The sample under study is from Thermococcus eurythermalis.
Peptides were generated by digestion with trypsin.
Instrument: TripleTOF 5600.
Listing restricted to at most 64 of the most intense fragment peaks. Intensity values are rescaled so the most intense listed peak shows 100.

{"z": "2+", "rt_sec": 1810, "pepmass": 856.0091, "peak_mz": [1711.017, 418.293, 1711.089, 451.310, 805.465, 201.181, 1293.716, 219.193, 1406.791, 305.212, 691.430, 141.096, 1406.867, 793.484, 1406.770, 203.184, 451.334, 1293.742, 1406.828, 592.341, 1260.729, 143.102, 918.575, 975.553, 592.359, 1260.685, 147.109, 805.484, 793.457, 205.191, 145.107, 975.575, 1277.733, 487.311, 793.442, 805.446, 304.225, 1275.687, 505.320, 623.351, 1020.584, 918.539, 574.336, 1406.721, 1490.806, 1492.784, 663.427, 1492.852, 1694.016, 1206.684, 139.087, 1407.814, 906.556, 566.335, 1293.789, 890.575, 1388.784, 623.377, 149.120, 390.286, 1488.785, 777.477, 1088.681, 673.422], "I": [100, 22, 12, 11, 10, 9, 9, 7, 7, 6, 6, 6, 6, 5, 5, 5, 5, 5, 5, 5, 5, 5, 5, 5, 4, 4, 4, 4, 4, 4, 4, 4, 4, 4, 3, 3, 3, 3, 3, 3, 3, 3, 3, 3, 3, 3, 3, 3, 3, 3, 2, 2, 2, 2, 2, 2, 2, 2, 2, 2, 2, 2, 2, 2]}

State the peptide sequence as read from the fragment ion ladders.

Precursor (2+) at m/z 856.0091: neutral mass 1710.004 Da.

The y series goes from the C-terminus, and its starting value is water plus a proton (19.018):
y1 451.310: +432.292 = K(+304.21)
y2 566.335: +115.025 = D
y(n) 906.556: +340.221 = a gap, left open
y(n) 1020.584: +114.028 = N
y(n) 1206.684: +186.100 = possibly S + V
Subtract the last y ion from the whole peptide (MH+): 504.33 = possibly L/I + S, or T + V, after taking off the terminal +304.21

We read the b series from the N-terminus, starting from a proton (1.007):
b1 418.293: +417.286 = L/I with the terminal +304.21
b2 505.320: +87.027 = S
b3 592.359: +87.039 = S
b4 691.430: +99.071 = V
b5 805.465: +114.035 = N
b6 918.539: +113.074 = L/I
b7 975.575: +57.036 = G

The complement of y 566.335 lies 170.11 from b 975.575: possibly A + V, or G + L/I

Partial sequence: [iTRAQ8plex]-LSSVNLG[gap 170.11]DK[iTRAQ8plex]. Mass does not tell L from I, so L stands for either.

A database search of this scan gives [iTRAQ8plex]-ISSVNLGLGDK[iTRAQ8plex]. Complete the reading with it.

LG accounts for the 170.11 gap (calc. 170.106).
Its calculated mass is 1710.014 Da, and the precursor gives 1710.004.

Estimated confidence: very strong
Peak assignments: 305.21: whole tag, 418.29: b1, 451.31: y1, 487.31: b2-18, 505.32: b2, 566.34: y2, 574.34: b3-18, 592.36: b3, 623.38: y3, 663.43: a4, 673.42: b4-18, 691.43: b4, 777.48: a5, 793.48: y5, 805.47: b5, 906.56: y6, 918.54: b6, 975.58: b7, 1020.58: y7, 1088.68: b8, 1206.68: y9, 1260.73: b10, 1275.69: y10-18, 1293.74: y10, 1711.02: prec